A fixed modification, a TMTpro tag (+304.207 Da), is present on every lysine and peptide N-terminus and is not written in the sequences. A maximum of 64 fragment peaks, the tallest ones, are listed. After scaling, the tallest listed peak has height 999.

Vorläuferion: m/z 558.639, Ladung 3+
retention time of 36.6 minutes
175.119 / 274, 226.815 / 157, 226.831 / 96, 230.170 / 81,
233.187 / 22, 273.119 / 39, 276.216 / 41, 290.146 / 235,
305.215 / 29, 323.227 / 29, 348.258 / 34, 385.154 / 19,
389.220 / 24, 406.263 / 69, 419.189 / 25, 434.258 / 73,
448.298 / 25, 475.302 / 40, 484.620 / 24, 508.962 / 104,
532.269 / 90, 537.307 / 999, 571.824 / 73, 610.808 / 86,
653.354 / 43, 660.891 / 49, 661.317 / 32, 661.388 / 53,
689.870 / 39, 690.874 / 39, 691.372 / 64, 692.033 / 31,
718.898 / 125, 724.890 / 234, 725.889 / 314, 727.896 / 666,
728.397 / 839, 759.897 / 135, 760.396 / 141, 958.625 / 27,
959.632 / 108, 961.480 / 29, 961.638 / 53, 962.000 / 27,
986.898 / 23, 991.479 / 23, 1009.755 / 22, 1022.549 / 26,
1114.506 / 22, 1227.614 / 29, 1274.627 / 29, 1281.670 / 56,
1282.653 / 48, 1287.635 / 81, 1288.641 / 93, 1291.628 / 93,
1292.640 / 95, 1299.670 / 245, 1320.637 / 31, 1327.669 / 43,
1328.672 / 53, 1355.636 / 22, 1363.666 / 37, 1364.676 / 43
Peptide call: EM(ox)KELEDR (90%)
Modified residues: oxidation on M2; Elemental formula: C58[13C]14H122N14[15N]4O24S; Calculated mass: 1672.8951 Da; Intensity explained: 28%; Bonds covered: 6 of 7; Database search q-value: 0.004; Stretches of unproven order: M2-K3
Assignments:
- 175.119: y1
- 273.119: y2-NH3
- 290.146: y2
- 305.215: whole tag
- 406.263: a1
- 419.189: y3
- 434.258: b1
- 532.269: y4
- 537.307: prec-CH4SO^3
- 571.824: b4^2
- 661.317: y5

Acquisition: Enzyme used for proteolysis: trypsin. Spectra were acquired on Orbitrap Fusion Lumos.